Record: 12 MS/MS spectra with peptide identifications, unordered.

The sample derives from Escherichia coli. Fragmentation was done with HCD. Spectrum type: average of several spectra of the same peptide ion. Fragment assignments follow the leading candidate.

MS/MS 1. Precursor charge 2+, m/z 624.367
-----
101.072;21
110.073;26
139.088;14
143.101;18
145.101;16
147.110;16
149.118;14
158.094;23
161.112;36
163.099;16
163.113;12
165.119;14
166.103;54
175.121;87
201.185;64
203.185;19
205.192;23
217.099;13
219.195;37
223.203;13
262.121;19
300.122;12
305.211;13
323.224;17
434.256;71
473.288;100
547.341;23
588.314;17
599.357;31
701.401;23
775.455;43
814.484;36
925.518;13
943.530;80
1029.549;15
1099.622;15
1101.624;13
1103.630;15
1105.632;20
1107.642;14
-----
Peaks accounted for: 101.07 -> imm. Q; 158.09 -> y1-NH3; 175.12 -> y1; 305.21 -> intact tag; 434.26 -> b1; 473.29 -> y4; 547.34 -> b2; 588.31 -> y5; 701.40 -> y6; 775.46 -> b4; 814.48 -> y7
Sequence: (+304.21)-EILDVQAR - 0.99
Mods: an iTRAQ 8-plex tag on the N-terminus; Molecular formula: C47[13C]7H94N15[15N]O17; Theoretical neutral mass: 1246.7188 Da; Protein's organism: Escherichia coli; Order not shown by the fragments: V5-A7

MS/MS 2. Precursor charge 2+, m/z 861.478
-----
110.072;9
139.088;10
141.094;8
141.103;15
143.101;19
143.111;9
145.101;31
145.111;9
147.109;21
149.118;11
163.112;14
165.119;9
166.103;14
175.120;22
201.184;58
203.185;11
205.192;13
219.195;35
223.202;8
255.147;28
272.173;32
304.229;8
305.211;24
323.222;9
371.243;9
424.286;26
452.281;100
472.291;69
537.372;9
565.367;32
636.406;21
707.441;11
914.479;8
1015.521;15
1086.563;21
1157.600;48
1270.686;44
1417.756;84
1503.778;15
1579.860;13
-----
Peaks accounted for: 175.12 -> y1; 255.15 -> y2-NH3; 272.17 -> y2; 305.21 -> intact tag; 371.24 -> y3; 424.29 -> a1; 452.28 -> b1; 472.29 -> y4; 537.37 -> a2; 565.37 -> b2; 636.41 -> b3; 707.44 -> b4; 914.48 -> y8; 1015.52 -> y9; 1086.56 -> y10; 1157.60 -> y11; 1270.69 -> y12
Sequence: (+304.21)-FIAATNVNDTVPR - 0.99
Mods: an iTRAQ 8-plex tag on the N-terminus; Molecular formula: C69[13C]7H124N21[15N]O23; Theoretical neutral mass: 1720.9415 Da; Protein's organism: Escherichia coli; Order not shown by the fragments: N6-D9

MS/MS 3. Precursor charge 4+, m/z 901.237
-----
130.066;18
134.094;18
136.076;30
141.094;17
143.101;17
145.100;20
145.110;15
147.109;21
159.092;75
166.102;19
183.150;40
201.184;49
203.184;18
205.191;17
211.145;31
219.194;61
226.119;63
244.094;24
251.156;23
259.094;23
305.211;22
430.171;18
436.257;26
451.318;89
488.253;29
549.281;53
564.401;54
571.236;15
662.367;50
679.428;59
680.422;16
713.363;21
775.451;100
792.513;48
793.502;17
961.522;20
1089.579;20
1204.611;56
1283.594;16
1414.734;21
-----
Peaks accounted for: 136.08 -> imm. Y; 159.09 -> imm. W; 183.15 -> int PL-CO; 211.15 -> int PL; 226.12 -> int PQ; 244.09 -> int QD; 305.21 -> intact tag; 430.17 -> int WQD; 436.26 -> int PLPQ; 451.32 -> y1; 488.25 -> int PIYN; 549.28 -> b2; 564.40 -> y2; 571.24 -> int PTEQD; 662.37 -> b3; 679.43 -> y3; 680.42 -> y3+i; 713.36 -> int PQPIYN; 775.45 -> b4; 792.51 -> y4; 961.52 -> b5; 1089.58 -> b6; 1204.61 -> b7; 1414.73 -> b9
Sequence: (+304.21)-EDLIWQDPLPQPIYNPTEQDIIDLK(+304.21) - 0.90
Mods: an iTRAQ 8-plex tag on the N-terminus and an iTRAQ 8-plex tag on K25; Molecular formula: C151[13C]14H257N37[15N]2O50; Theoretical neutral mass: 3600.9177 Da; Protein's organism: Escherichia coli; Order not shown by the fragments: E1-D2, P8-L9, P10-I21

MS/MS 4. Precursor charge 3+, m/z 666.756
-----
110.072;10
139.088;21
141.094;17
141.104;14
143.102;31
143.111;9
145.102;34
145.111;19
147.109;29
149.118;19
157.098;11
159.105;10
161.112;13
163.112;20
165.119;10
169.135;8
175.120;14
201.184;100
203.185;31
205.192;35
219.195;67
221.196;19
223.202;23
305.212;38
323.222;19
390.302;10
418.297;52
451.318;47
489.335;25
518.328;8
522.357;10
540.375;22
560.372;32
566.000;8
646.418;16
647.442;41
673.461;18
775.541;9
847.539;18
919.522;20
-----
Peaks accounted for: 305.21 -> intact tag; 390.30 -> a1; 418.30 -> b1; 451.32 -> y1; 489.34 -> b2; 540.38 -> y4²⁺; 560.37 -> b3; 647.44 -> y3; 673.46 -> b4; 919.52 -> b6
Sequence: (+304.21)-IAALMDK(+304.21)PVK(+304.21) - 0.99
Mods: an iTRAQ 8-plex tag on the N-terminus, an iTRAQ 8-plex tag on K7 and an iTRAQ 8-plex tag on K10; Molecular formula: C70[13C]21H160N21[15N]3O22S; Theoretical neutral mass: 1997.2475 Da; Protein's organism: Escherichia coli; Order not shown by the fragments: M5-D6, P8-V9

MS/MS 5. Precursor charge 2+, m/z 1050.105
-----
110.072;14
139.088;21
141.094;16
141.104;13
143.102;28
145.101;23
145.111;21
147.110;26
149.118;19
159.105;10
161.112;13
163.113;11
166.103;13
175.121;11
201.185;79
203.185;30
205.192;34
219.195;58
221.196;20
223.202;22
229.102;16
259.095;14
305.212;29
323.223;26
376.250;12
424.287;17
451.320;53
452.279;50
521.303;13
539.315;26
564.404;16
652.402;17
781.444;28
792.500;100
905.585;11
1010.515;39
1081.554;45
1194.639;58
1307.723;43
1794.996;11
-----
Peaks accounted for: 229.10 -> int PM; 305.21 -> intact tag; 424.29 -> a1; 451.32 -> y1; 452.28 -> b1; 521.30 -> b2-H2O; 539.32 -> b2; 564.40 -> y2; 652.40 -> b3; 781.44 -> b4; 792.50 -> y4; 905.59 -> y5; 1010.52 -> b7; 1081.55 -> b8; 1194.64 -> b9; 1307.72 -> b10
Sequence: (+304.21)-FSLEGGDALIPMLK(+304.21) - 0.99
Mods: an iTRAQ 8-plex tag on the N-terminus and an iTRAQ 8-plex tag on K14; Molecular formula: C82[13C]14H159N21[15N]2O26S; Theoretical neutral mass: 2098.1958 Da; Protein's organism: Escherichia coli; Order not shown by the fragments: G5-D7, P11-M12

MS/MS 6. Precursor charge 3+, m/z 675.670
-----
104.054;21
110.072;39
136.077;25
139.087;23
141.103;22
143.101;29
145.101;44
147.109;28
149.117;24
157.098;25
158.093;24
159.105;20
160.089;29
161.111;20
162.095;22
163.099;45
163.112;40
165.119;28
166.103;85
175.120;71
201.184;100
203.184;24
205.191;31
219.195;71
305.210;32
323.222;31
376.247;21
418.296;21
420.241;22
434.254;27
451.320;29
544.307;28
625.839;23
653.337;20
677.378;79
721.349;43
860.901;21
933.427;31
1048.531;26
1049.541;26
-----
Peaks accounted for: 104.05 -> imm. M; 158.09 -> y1-NH3; 175.12 -> y1; 305.21 -> intact tag; 434.25 -> b1; 721.35 -> y5; 933.43 -> y7
Sequence: (+304.21)-ESMVANRPDWC(+57.02)ISR - 0.90
Mods: an iTRAQ 8-plex tag on the N-terminus and carbamidomethylation on C11; Molecular formula: C78[13C]7H137N26[15N]O26S2; Theoretical neutral mass: 2023.9875 Da; Protein's organism: Escherichia coli; Order not shown by the fragments: S2-R7, P8-D9, W10-S13

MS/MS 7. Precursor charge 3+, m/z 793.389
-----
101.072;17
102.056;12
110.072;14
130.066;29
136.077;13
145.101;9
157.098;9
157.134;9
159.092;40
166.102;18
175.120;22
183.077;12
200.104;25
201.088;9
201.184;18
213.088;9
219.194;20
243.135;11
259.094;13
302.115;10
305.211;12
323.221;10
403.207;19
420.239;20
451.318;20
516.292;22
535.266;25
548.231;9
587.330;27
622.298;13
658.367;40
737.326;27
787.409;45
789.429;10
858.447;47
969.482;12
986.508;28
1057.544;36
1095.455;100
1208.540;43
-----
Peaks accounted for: 101.07 -> imm. Q; 102.06 -> imm. E; 159.09 -> imm. W; 175.12 -> y1; 183.08 -> int AE-H2O; 200.10 -> int AQ; 201.09 -> int AE; 302.12 -> int WD; 305.21 -> intact tag; 403.21 -> y3; 420.24 -> b1; 516.29 -> y4; 535.27 -> b2; 587.33 -> y5; 622.30 -> b3; 658.37 -> y6; 737.33 -> b4; 787.41 -> y7; 858.45 -> y8; 969.48 -> y9-NH3; 986.51 -> y9; 1057.54 -> y10; 1095.46 -> b7; 1208.54 -> b8
Sequence: (+304.21)-DDSN(+0.98)GWDLLAQAEAALNNR - 0.99
Mods: an iTRAQ 8-plex tag on the N-terminus and deamidation on N4; Molecular formula: C93[13C]7H156N29[15N]O37; Theoretical neutral mass: 2377.1453 Da; Protein's organism: Escherichia coli; Order not shown by the fragments: G5-D7

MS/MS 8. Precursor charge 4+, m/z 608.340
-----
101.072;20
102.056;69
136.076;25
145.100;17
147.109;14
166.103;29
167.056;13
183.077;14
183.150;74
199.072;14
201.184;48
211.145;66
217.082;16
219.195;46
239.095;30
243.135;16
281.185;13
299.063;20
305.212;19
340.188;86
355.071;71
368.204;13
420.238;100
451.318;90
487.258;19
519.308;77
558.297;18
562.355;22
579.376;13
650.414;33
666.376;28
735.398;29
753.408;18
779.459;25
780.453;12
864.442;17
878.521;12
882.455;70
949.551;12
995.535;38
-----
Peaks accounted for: 101.07 -> imm. Q; 102.06 -> imm. E; 183.15 -> int LP-CO; 199.07 -> int SE-H2O; 211.15 -> int LP; 217.08 -> int SE; 243.14 -> int EL; 305.21 -> intact tag; 340.19 -> int ELP; 420.24 -> b1; 451.32 -> y1; 487.26 -> int PLEF; 519.31 -> b2; 558.30 -> int PLEFA; 562.36 -> y2-NH3; 579.38 -> y2; 650.41 -> y3; 666.38 -> b3; 735.40 -> b4-H2O; 753.41 -> b4; 779.46 -> y4; 780.45 -> y4+i; 864.44 -> b5-H2O; 878.52 -> y5; 882.46 -> b5; 995.54 -> b6
Sequence: (+304.21)-DVFSELPLEFAVEAQK(+304.21) - 0.99
Mods: an iTRAQ 8-plex tag on the N-terminus and an iTRAQ 8-plex tag on K16; Molecular formula: C98[13C]14H176N24[15N]2O33; Theoretical neutral mass: 2429.3304 Da; Protein's organism: Escherichia coli; Order not shown by the fragments: P7-A11

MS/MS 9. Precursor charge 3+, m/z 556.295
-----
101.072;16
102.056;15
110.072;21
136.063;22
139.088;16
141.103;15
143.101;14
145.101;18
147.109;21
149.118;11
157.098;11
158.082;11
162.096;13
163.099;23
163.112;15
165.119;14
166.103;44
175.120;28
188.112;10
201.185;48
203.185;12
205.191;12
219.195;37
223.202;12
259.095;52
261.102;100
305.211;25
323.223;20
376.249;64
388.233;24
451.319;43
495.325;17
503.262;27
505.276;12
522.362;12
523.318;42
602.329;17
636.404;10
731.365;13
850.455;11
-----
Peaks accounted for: 101.07 -> imm. Q; 102.06 -> imm. E; 175.12 -> y1; 305.21 -> intact tag; 376.25 -> b1; 388.23 -> y3; 495.33 -> a2; 503.26 -> y4; 523.32 -> b2; 602.33 -> y5; 636.40 -> b3; 731.37 -> y6
Sequence: (+304.21)-AFIN(+0.98)GQEVDVNR - 0.99
Mods: an iTRAQ 8-plex tag on the N-terminus and deamidation on N4; Molecular formula: C65[13C]7H115N20[15N]O24; Theoretical neutral mass: 1665.8629 Da; Protein's organism: Escherichia coli; Order not shown by the fragments: N4-Q6, V10-N11

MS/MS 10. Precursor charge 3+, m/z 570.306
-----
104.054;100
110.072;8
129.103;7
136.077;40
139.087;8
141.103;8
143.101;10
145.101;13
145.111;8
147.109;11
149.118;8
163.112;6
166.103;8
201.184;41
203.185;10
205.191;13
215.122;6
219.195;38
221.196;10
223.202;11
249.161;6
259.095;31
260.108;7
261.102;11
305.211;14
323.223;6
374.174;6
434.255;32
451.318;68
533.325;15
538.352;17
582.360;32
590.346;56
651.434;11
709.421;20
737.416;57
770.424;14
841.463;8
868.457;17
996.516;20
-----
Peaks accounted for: 104.05 -> imm. M; 260.11 -> int MAG; 305.21 -> intact tag; 434.26 -> b1; 451.32 -> y1; 533.33 -> b2; 582.36 -> y2; 590.35 -> b3; 709.42 -> a4; 737.42 -> b4; 770.42 -> y4; 841.46 -> y5; 868.46 -> b5; 996.52 -> b7
Sequence: (+304.21)-EVGFMAGMMK(+304.21) - 0.99
Mods: an iTRAQ 8-plex tag on the N-terminus and an iTRAQ 8-plex tag on K10; Molecular formula: C61[13C]14H125N17[15N]2O19S3; Theoretical neutral mass: 1707.8972 Da; Protein's organism: Escherichia coli; Order not shown by the fragments: none

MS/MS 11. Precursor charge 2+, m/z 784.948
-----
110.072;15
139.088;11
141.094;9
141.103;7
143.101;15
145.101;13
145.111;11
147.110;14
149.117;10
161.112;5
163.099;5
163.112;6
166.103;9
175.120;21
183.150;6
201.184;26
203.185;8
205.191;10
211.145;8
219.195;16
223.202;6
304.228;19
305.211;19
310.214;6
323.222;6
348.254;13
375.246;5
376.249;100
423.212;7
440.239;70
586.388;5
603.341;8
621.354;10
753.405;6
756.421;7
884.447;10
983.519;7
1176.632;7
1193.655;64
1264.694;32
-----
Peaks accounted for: 110.07 -> imm. H; 175.12 -> y1; 183.15 -> int PL-CO; 211.15 -> int PL; 305.21 -> intact tag; 310.21 -> int PLV; 348.25 -> a1; 376.25 -> b1; 423.21 -> y3-NH3; 440.24 -> y3; 586.39 -> b3; 753.41 -> y6; 884.45 -> y7; 983.52 -> y8; 1176.63 -> y10-NH3; 1193.66 -> y10
Sequence: (+304.21)-APLVMVVDHQR - 0.99
Mods: an iTRAQ 8-plex tag on the N-terminus; Molecular formula: C62[13C]7H117N20[15N]O18S; Theoretical neutral mass: 1567.8811 Da; Protein's organism: Escherichia coli; Order not shown by the fragments: P2-L3, V6-D8, H9-Q10

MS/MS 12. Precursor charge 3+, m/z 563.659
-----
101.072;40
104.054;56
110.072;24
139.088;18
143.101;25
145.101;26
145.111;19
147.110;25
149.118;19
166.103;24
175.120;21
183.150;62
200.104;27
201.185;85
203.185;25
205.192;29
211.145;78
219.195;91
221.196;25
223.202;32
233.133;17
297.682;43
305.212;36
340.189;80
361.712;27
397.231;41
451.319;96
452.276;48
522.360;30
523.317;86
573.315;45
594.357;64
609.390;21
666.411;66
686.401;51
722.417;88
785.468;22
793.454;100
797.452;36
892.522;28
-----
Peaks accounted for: 101.07 -> imm. Q; 104.05 -> imm. M; 200.10 -> int AQ; 305.21 -> intact tag; 451.32 -> y1; 522.36 -> y2; 523.32 -> b2; 594.36 -> b3; 609.39 -> y3; 666.41 -> y4; 722.42 -> b4; 793.45 -> b5; 797.45 -> y5; 892.52 -> b6
Sequence: (+304.21)-FAAQAVMGSAK(+304.21) - 0.99
Mods: an iTRAQ 8-plex tag on the N-terminus and an iTRAQ 8-plex tag on K11; Molecular formula: C61[13C]14H125N19[15N]2O20S; Theoretical neutral mass: 1687.9541 Da; Protein's organism: Escherichia coli; Order not shown by the fragments: F1-A2